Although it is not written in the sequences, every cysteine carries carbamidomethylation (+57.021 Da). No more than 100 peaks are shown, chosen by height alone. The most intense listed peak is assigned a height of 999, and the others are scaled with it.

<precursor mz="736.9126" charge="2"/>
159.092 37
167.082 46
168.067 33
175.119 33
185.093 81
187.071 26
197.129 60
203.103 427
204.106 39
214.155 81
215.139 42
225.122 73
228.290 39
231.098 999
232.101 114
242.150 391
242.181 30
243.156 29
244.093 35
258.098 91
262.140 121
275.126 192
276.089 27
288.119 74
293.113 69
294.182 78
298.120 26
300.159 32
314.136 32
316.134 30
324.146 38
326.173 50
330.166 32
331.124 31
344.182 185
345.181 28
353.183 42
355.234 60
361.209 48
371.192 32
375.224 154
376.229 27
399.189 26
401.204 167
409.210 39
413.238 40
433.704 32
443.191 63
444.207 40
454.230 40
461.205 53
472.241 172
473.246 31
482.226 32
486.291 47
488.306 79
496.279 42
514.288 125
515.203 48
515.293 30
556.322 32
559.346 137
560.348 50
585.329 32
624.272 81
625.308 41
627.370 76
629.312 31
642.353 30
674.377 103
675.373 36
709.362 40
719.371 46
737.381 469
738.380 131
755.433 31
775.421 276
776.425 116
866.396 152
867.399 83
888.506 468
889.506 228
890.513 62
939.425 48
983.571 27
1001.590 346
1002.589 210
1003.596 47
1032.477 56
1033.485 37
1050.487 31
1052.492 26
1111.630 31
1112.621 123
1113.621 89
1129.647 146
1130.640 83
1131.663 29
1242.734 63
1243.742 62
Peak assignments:
ion	m/z
int DA	187.071
int LT-H2O	197.129
a2	203.103
a2 iso1	204.106
int IQ-CO	214.155
int LT	215.139
b2	231.098
b2 iso1	232.101
int IQ	242.150
int IQ iso1	243.156
y2	262.140
int TDA	288.119
b3-H2O	326.173
int LTD	330.166
b3	344.182
int EIQ-H2O	353.183
int IQI	355.234
int EIQ	371.192
y3	375.224
y3 iso1	376.229
int LTDA	401.204
int DALL	413.238
b4-H2O	454.230
b4	472.241
b4 iso1	473.246
y4	488.306
y10-H2O 2+	556.322
y5	559.346
y5 iso1	560.348
b5	585.329
y6	674.377
y7	775.421
y7 iso1	776.425
y8	888.506
y8 iso1	889.506
y8 iso2	890.513
y9-H2O	983.571
y9	1001.590
y9 iso1	1002.589
y9 iso2	1003.596
y10-H2O	1111.630
y10-NH3	1112.621
y10-NH3 iso1	1113.621
y10	1129.647
y11	1242.734
y11 iso1	1243.742
Candidates, best first: {"TEIQILTDALLDK": "confident"}
Modified residues: none; Calculated monoisotopic mass: 1471.8134 Da; Precursor error: -1.9 ppm; Backbone bonds with an ion: 10 of 12; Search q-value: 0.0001; Measured neutral mass: 1471.811 Da; Residues whose order the peaks leave open: T1-E2, D12-K13

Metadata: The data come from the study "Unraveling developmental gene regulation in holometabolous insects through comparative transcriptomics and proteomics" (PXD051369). Species of origin: Bombyx mori. The proteins were cleaved with trypsin. Instrument = Orbitrap Exploris 480; fragmentation = HCD.